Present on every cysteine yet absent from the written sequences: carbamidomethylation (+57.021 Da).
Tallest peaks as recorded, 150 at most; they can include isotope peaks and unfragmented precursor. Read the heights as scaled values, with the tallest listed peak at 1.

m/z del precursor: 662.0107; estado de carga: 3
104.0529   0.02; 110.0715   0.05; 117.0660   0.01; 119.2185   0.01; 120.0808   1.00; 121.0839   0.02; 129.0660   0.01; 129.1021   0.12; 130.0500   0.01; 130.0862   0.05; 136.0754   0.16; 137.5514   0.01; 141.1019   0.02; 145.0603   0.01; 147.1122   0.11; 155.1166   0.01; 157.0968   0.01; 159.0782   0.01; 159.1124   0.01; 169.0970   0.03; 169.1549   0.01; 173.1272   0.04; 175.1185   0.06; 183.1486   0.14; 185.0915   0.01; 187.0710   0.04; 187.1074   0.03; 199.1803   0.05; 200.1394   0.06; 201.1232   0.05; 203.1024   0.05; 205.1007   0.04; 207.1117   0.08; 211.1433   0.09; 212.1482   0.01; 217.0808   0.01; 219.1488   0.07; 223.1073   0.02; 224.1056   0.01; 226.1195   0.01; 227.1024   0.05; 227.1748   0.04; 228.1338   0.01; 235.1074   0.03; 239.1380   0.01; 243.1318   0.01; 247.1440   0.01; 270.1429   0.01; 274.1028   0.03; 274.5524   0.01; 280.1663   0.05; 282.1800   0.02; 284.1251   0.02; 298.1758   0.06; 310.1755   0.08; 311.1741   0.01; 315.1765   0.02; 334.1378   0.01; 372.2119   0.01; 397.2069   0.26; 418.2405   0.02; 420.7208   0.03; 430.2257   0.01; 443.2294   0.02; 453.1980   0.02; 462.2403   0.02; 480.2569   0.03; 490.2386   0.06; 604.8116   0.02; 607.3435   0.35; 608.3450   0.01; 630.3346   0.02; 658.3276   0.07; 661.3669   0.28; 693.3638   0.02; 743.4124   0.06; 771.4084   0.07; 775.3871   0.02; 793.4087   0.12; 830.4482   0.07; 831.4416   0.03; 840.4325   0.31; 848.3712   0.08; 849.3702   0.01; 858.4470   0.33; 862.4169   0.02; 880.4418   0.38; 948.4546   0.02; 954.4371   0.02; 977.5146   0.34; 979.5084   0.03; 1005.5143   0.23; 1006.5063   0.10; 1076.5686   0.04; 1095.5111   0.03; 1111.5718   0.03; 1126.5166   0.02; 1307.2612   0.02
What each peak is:
y(1): 147.1122
y(2): 310.1755
y(3): 397.2069
y(5): 607.3435
y(7): 793.4087
y(8): 880.4418
y(9): 979.5084
b(2): 205.1007
b(3): 334.1378
b(4): 490.2386
b(6): 658.3276
b(7): 771.4084
b(8): 858.4470
b(9): 1005.5143
y(1)-18: 129.1021
y(1)-17: 130.0862
y(7)-18: 775.3871
y(8)-18: 862.4169
b(8)-18: 840.4325
b(8)-18^2+: 420.7208
a(6): 630.3346
a(8): 830.4482
a(9): 977.5146
SG-28 internal: 117.0660
PA-28 internal: 141.1019
SG internal: 145.0603
VS-28 internal: 159.1124
PA internal: 169.0970
LS-28 internal: 173.1272
PI-28 internal: 183.1486
GE internal: 187.0710
VS internal: 187.1074
LS internal: 201.1232
SF-28 internal: 207.1117
PI internal: 211.1433
FV-28 internal: 219.1488
EP internal: 227.1024
SF internal: 235.1074
FV internal: 247.1440
SGE internal: 274.1028
PIS-18 internal: 280.1663
PAL internal: 282.1800
GEP internal: 284.1251
PIS internal: 298.1758
F immonium: 120.0808
Y immonium: 136.0754
F immonium 13C: 121.0839
PI internal 13C: 212.1482
y(5) 13C: 608.3450
Suggested sequence: FGERPALSFVSGEPISYK
Est. probability: 0.99
Modifications: none
Precursor error: +0.0 ppm

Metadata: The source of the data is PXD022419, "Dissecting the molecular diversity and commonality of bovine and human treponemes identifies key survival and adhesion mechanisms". Sample conditions: material: cell pellet. Protease used: trypsin. The peptides were measured on Q Exactive.